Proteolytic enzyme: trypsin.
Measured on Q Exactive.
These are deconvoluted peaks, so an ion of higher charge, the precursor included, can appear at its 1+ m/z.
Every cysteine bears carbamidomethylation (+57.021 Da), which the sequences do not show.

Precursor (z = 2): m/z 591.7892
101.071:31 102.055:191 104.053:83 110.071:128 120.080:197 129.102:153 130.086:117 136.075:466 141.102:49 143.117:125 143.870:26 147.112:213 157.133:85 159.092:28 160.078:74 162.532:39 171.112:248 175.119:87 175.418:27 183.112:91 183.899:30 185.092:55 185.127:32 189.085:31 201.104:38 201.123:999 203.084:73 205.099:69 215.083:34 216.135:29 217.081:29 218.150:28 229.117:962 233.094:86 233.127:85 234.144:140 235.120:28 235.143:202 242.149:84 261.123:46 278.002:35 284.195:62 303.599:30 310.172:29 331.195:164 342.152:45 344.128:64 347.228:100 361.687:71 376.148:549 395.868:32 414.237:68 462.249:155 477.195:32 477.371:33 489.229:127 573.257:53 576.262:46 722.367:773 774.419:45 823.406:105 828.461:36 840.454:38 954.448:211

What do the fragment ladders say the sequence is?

A neutral mass of 1181.564 Da follows from the precursor at m/z 591.7892 with charge 2+.

The y series is read from the C-terminus and starts from water plus a proton (19.018):
y1 147.112: +128.094 = K
y2 234.144: +87.032 = S
y3 347.228: +113.084 = L/I
y4 462.249: +115.021 = D
y6 722.367: +260.118 = perhaps L/I + M(+15.99), or P + Y (order unknown)
y7 823.406: +101.039 = T
y8 954.448: +131.042 = M
How far from the last y ion to MH+? 228.12 = perhaps D + L/I, or E + V (order unknown)

That gives <228.12>MT<260.118>DLSK; these steps do not settle the rest. Read L as L or I.

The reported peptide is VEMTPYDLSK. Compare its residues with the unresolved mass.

- VE: calculated 228.111, observed 228.12
- PY: calculated 260.116, observed 260.118
The peptide's calculated mass is 1181.564 Da.

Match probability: 0.99
Annotation:
102.055: imm. E
104.053: imm. M
129.102: y1-H2O
130.086: y1-NH3
136.075: imm. Y
147.112: y1
201.123: a2
205.099: int(MT-CO)
215.083: int(MT-H2O)
216.135: y2-H2O
229.117: b2
233.094: int(MT)
233.127: int(PY-CO)
234.144: y2
261.123: int(PY)
342.152: b3-H2O
347.228: y3
361.687: y6++
376.148: int(PYD)
462.249: y4
477.195: int(TPYD)
489.229: int(PYDL)
576.262: int(PYDLS)
722.367: y6
823.406: y7
954.448: y8